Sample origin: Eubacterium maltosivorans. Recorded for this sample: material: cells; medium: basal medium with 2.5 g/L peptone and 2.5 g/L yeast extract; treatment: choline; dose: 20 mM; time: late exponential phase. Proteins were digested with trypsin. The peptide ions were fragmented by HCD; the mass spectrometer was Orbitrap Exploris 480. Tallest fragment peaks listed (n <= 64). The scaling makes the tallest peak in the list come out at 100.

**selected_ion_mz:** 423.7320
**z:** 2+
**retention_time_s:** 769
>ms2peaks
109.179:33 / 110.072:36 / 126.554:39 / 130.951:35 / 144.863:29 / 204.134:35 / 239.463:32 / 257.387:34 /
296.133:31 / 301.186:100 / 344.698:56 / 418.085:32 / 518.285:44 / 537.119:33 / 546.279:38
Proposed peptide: GTHIHPGK (95%)
PTMs: none
Calculated monoisotopic mass: 845.4508 Da
Mass error: -1.6 ppm
Matched intensity: 56%
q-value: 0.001
From protein: Large ribosomal subunit protein bL27 (rpmA, A0A4P9C449)
Location: 50-57
Species: Eubacterium maltosivorans
Neutral mass: 845.449 Da
Fragment matches: H immonium at 110.072, y2 at 204.134, b3 at 296.133, y3 at 301.186, y6 2+ at 344.698, a5 at 518.285, b5 at 546.279